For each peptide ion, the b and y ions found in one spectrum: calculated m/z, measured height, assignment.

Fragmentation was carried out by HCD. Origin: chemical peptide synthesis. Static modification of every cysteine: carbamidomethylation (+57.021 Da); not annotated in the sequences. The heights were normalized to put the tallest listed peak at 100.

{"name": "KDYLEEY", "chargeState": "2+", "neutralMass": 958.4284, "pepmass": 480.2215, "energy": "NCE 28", "MZ": [182.081, 244.129, 311.124, 325.163, 407.193, 440.166, 520.277, 649.319, 778.362], "rel_int": [100, 11, 6, 2, 8, 2, 22, 39, 51], "ann": ["y1", "b2", "y2", "b5++", "b3", "y3", "b4", "b5", "b6"]}

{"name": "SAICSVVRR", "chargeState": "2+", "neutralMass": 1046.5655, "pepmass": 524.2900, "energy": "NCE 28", "MZ": [159.076, 175.119, 272.160, 308.698, 331.220, 388.713, 430.288, 432.191, 445.255, 480.774, 519.223, 529.357, 616.389, 618.292, 717.360, 776.420, 873.461], "rel_int": [29, 100, 27, 6, 8, 31, 13, 11, 60, 15, 5, 13, 33, 4, 3, 36, 85], "ann": ["b2", "y1", "b3", "y5++", "y2", "y6++", "y3", "b4", "y7++", "y8++", "b5", "y4", "y5", "b6", "b7", "y6", "b8"]}

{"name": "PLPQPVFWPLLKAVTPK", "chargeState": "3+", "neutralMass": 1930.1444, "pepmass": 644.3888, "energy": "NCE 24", "MZ": [211.144, 244.166, 308.197, 345.213, 378.753, 436.255, 444.282, 483.821, 515.319, 576.861, 632.377, 643.414, 650.395, 699.929, 748.455, 779.445, 793.977, 812.485, 844.500, 861.011, 869.582, 917.553, 965.524, 966.635, 1152.714, 1175.661, 1299.782, 1495.904], "rel_int": [39, 4, 1, 1, 1, 6, 1, 6, 2, 2, 2, 2, 2, 1, 70, 4, 1, 2, 1, 100, 1, 2, 3, 6, 2, 1, 1, 3], "ann": ["b2", "y2", "b3", "y3", "y7++", "b4", "y4", "y9++", "y5", "y10++", "b6", "y6", "y11++", "y12++", "y13++", "b7", "b14++", "y14++", "b15++", "y15++", "y8", "y16++", "b8", "y9", "y10", "b10", "y11", "y13"]}

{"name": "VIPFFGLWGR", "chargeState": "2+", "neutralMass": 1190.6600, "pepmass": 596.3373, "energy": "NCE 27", "MZ": [175.119, 213.160, 232.140, 310.213, 368.200, 418.220, 441.735, 490.261, 531.304, 546.803, 588.325, 604.349, 661.371, 735.394, 882.462, 979.515], "rel_int": [1, 9, 1, 1, 1, 3, 1, 100, 2, 1, 11, 1, 1, 26, 9, 35], "ann": ["y1", "b2", "y2", "b3", "y6++", "y3", "y7++", "y8++", "y4", "y9++", "y5", "b5", "b6", "y6", "y7", "y8"]}

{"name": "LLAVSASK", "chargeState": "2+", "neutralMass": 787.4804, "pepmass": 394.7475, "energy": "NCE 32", "MZ": [147.113, 227.175, 234.145, 298.213, 305.182, 338.205, 392.214, 491.282, 562.320, 675.404], "rel_int": [8, 27, 30, 5, 16, 1, 41, 20, 100, 25], "ann": ["y1", "b2", "y2", "b3", "y3", "y7++", "y4", "y5", "y6", "y7"]}

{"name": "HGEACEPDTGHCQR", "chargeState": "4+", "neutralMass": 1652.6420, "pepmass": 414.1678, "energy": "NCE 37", "MZ": [175.119, 195.088, 300.637, 303.178, 324.130, 329.148, 379.672, 395.167, 437.185, 463.208, 485.712, 555.198, 600.267, 657.289, 758.336, 873.363], "rel_int": [45, 95, 58, 25, 95, 35, 53, 90, 27, 100, 30, 54, 42, 66, 63, 59], "ann": ["y1", "b2", "y4++", "y2", "b3", "y5++", "y6++", "b4", "y7++", "y3", "y8++", "b5", "y4", "y5", "y6", "y7"]}

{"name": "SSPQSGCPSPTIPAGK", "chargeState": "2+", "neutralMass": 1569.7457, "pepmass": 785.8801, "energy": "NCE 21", "MZ": [204.134, 372.224, 400.183, 487.215, 683.409, 698.848, 704.267, 742.364, 867.493, 888.352, 1084.546, 1171.578, 1199.536, 1367.626], "rel_int": [3, 65, 3, 5, 4, 100, 13, 3, 20, 4, 9, 9, 27, 3], "ann": ["y2", "y4", "b4", "b5", "y7", "y14++", "b7", "y15++", "y9", "b9", "y11", "y12", "b12", "b14"]}

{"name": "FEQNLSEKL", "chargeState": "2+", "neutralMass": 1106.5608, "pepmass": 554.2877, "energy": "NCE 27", "MZ": [132.102, 260.197, 277.118, 389.239, 405.177, 416.232, 476.271, 480.753, 488.740, 519.220, 589.356, 632.304, 703.398, 719.336, 831.457, 848.378, 960.500, 976.473], "rel_int": [8, 27, 68, 11, 14, 10, 55, 3, 2, 10, 18, 17, 43, 3, 100, 6, 38, 3], "ann": ["y1", "y2", "b2", "y3", "b3", "y7++", "y4", "y8++", "b8++", "b4", "y5", "b5", "y6", "b6", "y7", "b7", "y8", "b8"]}

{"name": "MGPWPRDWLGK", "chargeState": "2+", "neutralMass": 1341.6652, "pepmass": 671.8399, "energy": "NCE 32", "MZ": [147.113, 189.069, 204.134, 286.122, 317.218, 436.243, 472.201, 503.298, 513.734, 529.283, 570.276, 577.809, 598.787, 606.320, 618.325, 725.355, 774.426, 840.382, 871.478, 1026.461, 1057.558, 1139.546, 1154.611, 1196.567, 1211.632], "rel_int": [25, 8, 88, 24, 15, 5, 5, 23, 4, 5, 2, 75, 2, 81, 3, 5, 5, 35, 100, 24, 16, 48, 12, 24, 16], "ann": ["y1", "b2", "y2", "b3", "y3", "y7++", "b4", "y4", "b8++", "y8++", "b9++", "y9++", "b10++", "y10++", "y5", "b6", "y6", "b7", "y7", "b8", "y8", "b9", "y9", "b10", "y10"]}